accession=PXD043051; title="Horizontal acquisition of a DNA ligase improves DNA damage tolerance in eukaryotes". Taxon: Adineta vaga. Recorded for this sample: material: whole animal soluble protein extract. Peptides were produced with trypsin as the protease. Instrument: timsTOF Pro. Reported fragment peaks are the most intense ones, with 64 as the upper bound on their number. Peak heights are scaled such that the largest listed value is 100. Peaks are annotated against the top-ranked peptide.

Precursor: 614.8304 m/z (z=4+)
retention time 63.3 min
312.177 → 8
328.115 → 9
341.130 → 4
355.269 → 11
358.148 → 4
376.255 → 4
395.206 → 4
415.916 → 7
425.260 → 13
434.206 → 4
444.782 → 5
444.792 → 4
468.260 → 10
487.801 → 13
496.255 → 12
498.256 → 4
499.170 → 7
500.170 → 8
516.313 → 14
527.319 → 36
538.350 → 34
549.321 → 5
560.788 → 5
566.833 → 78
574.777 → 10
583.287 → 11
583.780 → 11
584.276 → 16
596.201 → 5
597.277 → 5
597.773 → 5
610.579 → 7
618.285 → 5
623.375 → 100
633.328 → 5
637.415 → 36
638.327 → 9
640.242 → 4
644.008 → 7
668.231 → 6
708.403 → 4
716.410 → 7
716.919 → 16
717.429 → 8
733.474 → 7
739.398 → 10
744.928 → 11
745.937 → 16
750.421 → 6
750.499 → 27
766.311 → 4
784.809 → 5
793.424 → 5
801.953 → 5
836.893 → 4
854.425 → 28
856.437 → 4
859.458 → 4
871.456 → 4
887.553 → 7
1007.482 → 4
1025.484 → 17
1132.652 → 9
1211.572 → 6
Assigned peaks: y2 312.177 | y3 425.260 | y4 538.350 | y5 637.415 | y6 750.499 | y7 887.553 | y8^2+ 487.801 | y9^2+ 516.313 | y10 1132.652 | y10^2+ 566.833 | y11^2+ 623.375 | y11^3+ 415.916 | y12^2+ 716.410 | y13^2+ 744.928 | y14^2+ 801.953 | y15^2+ 859.458 | y17^3+ 644.008 | y6-NH3 733.474 | y14-NH3^2+ 793.424 | DPD internal 328.115 | GSHI internal 395.206
First choice: QILGDPDDNGWITGSHIVILHR
Match probability: 90%
Elemental formula: C109H170N32O33 | Theoretical neutral mass: 2455.2608 Da | Error: +12.9 ppm | Backbone bonds with an ion: 15 of 21 | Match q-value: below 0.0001 | From protein: Uncharacterized protein (EDS130_LOCUS46568, A0A816HPL0) | Residues: 110-131 | Neutral mass: 2455.292 Da